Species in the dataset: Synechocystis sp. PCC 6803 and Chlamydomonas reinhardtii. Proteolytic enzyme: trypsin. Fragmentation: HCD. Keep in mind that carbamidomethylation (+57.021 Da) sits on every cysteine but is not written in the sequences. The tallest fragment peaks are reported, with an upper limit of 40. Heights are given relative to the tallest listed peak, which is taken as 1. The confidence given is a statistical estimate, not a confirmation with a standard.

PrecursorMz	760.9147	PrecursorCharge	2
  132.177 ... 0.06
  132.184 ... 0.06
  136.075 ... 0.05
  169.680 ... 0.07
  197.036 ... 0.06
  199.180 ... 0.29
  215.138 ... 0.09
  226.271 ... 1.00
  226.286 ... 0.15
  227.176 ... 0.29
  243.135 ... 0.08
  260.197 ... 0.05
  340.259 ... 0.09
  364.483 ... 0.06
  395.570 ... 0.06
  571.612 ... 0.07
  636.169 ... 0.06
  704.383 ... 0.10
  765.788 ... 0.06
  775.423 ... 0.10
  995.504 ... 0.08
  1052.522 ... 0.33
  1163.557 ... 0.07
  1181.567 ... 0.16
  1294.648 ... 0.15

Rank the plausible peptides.
LLLEGGYATLDDLK (prob. 99%)

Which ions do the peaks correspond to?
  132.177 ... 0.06 ?
  132.184 ... 0.06 ?
  136.075 ... 0.05 immonium Y
  169.680 ... 0.07 ?
  197.036 ... 0.06 ?
  199.180 ... 0.29 a2
  215.138 ... 0.09 internal-TL
  226.271 ... 1.00 ?
  226.286 ... 0.15 ?
  227.176 ... 0.29 b2
  243.135 ... 0.08 internal-LE
  260.197 ... 0.05 y2
  340.259 ... 0.09 b3
  364.483 ... 0.06 ?
  395.570 ... 0.06 ?
  571.612 ... 0.07 ?
  636.169 ... 0.06 ?
  704.383 ... 0.10 y6
  765.788 ... 0.06 ?
  775.423 ... 0.10 y7
  995.504 ... 0.08 y9
  1052.522 ... 0.33 y10
  1163.557 ... 0.07 y11-H2O
  1181.567 ... 0.16 y11
  1294.648 ... 0.15 y12

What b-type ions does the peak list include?
b2 and b3.

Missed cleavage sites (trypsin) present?
No missed cleavages.

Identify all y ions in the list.
y2, y6, y7, y9, y10, y11 and y12.